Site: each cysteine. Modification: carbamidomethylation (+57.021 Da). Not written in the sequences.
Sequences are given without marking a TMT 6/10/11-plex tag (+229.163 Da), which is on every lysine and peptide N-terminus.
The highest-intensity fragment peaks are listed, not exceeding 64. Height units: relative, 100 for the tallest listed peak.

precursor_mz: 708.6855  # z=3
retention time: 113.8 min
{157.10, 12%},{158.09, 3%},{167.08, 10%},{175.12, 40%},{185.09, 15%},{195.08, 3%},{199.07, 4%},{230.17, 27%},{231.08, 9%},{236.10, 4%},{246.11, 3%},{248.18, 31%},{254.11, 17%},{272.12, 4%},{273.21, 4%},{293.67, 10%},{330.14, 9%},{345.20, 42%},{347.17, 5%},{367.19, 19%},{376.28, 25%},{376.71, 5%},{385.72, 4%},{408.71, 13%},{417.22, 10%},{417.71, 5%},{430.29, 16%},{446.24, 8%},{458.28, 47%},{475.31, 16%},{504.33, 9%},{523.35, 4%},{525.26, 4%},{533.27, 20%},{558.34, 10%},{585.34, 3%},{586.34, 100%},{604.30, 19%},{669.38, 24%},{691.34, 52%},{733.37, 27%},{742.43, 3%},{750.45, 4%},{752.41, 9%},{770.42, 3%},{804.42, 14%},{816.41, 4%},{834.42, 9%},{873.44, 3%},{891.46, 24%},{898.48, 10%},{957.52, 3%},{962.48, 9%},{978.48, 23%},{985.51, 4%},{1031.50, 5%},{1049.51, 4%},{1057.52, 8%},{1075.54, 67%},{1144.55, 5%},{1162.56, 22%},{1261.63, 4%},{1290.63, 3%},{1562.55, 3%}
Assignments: 175.12 y1 +R, 347.17 y3 +GD, 446.24 y4 +V, 533.27 y5 +S, 604.30 y6 +A, 691.34 y7 +S, 804.42 y8 +L, 891.46 y9 +S, 978.48 y10 +S, 1075.54 y11 +P, 1162.56 y12 +S, 1290.63 y13 +Q, 345.20 b1 +D, 458.28 b2 +I, 586.34 b3 +Q, 733.37 b4 +M[+15.9949], 834.42 b5 +T, 962.48 b6 +Q, 1049.51 b7 +S, 158.09 y1-NH3, 330.14 y3-NH3, 873.44 y9-H2O, 1057.52 y11-H2O, 1144.55 y12-H2O, 669.38 b4-CH4SO, 770.42 b5-CH4SO, 816.41 b5-H2O, 898.48 b6-CH4SO, 985.51 b7-CH4SO, 1031.50 b7-H2O, 430.29 a2, 558.34 a3, 157.10 int. VG, 167.08 int. SP-H2O, 185.09 int. SP, 246.11 int. SAS, 254.11 int. SPS-H2O, 272.12 int. SPS, 230.17 tag ion
Rank 1: DIQM[+15.9949]TQSPSSLSASVGDR
Posterior probability: 0.99
Mods: oxidation on M4
Molecular formula: C83[13C]4H147N24[15N]O34S
Calculated mass: 2123.0368 Da
Explained intensity: 78%
Observed mass: 2123.035 Da
Cleavage: one end was not made by the enzyme
Order not fixed by the main ion series: G16-D17

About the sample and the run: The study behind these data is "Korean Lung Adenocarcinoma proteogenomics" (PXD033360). The biological material was derived from Homo sapiens. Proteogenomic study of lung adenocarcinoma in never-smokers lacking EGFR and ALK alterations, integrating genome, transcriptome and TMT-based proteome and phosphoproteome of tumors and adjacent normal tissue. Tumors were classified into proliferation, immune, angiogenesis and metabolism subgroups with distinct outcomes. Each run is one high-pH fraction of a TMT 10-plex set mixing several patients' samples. The sample: material: lung tissue; clinical group: never-smoker lung adenocarcinoma without EGFR or ALK alteration; extract: tryptic peptides, high-pH reversed-phase fraction, global proteome; fraction: 4. Digestion of the proteins employed trypsin. For these measurements the instrument was Q Exactive and fragmentation was done by HCD.